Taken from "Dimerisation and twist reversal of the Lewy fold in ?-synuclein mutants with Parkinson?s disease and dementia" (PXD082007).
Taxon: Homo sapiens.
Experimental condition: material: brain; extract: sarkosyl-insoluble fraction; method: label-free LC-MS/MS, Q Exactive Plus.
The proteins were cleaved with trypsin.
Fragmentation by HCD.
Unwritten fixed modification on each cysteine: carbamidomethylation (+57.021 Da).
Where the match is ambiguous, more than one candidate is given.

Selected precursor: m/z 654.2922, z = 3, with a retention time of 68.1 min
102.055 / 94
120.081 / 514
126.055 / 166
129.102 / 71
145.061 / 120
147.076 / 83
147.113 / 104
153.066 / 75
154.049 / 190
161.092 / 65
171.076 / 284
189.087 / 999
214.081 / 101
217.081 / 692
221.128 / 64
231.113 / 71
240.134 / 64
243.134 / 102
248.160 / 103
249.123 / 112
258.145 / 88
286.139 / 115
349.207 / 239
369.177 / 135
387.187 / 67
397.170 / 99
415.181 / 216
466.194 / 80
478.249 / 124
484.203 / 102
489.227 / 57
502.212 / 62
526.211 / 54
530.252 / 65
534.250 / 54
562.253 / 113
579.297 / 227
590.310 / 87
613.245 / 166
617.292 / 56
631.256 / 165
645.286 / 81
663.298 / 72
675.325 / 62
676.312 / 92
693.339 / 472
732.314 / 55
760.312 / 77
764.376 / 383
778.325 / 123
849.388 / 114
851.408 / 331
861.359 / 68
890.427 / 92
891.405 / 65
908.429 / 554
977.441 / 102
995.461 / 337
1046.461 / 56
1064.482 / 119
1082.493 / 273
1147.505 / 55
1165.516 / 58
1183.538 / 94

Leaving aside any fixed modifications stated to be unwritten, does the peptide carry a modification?
Yes, namely deamidation on N3.

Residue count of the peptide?
Residue count: 19.

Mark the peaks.
102.055: immonium E, 120.081: immonium F, 129.102: y1-H2O+, 145.061: int SG, 147.113: y1+, 189.087: a2+, 217.081: b2+, 221.128: int FT-CO, 231.113: y4-NH3++, 243.134: int LE, 248.160: y2+, 249.123: int FT, 286.139: int N[+0.9840]GL, 349.207: y3+, 415.181: int EN[+0.9840]GL, 478.249: y4+, 484.203: b5-H2O+, 489.227: y10-H2O++, 502.212: b5+, 579.297: y5+, 613.245: b6-H2O+, 631.256: b6+, 675.325: y6-H2O+, 676.312: y6-NH3+, 693.339: y6+, 760.312: b7-H2O+, 764.376: y7+, 778.325: b7+, 851.408: y8+, 861.359: b8-H2O+, 890.427: y9-H2O+, 891.405: y9-NH3+, 908.429: y9+, 995.461: y10+, 1064.482: y11-H2O+, 1082.493: y11+, 1183.538: y12+

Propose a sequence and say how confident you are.
1. SEN[+0.9840]GLEFTSSGSANTETTK (highly likely)

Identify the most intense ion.
m/z 189.087 is assigned as a2+, that is, the first 2 residues (SE), charge 1+, minus CO.

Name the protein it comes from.
Non-selective voltage-gated ion channel VDAC1 (VDAC1, P21796), residues 35 to 53.

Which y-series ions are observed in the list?
y1, y2, y3, y4, y5, y6, y7, y8, y9, y10, y11 and y12.

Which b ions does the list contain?
b2, b5, b6 and b7.